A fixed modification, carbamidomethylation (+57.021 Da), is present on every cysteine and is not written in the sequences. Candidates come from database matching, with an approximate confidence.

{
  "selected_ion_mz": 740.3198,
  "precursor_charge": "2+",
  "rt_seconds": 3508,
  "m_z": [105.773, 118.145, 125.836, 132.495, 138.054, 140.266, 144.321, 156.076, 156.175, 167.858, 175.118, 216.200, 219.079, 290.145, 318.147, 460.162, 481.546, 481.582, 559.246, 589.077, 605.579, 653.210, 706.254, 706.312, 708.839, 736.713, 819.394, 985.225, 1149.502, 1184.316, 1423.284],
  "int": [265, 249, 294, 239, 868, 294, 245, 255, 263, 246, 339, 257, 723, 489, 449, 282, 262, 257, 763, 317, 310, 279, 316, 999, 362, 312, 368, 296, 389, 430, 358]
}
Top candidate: DSQDSQLFGPDDR
ID confidence: near certain
PTMs: none
Theoretical neutral mass: 1478.6274 Da
Precursor error: -1.6 ppm
Bonds covered: 6 of 12
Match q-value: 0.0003
Measured neutral mass: 1478.625 Da
Order taken from the database: D1-Q3, D4-Q6, G9-D11
Marked peaks: y1 at 175.118; y2 at 290.145; y5 at 559.246; y6 at 706.312; y7 at 819.394; y10 at 1149.502

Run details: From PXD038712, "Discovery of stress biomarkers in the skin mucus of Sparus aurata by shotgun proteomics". Source species: Sparus aurata. Conditions of this sample: material: skin mucus; treatment: hypoxia. Protease used: trypsin. Spectra from Q Exactive.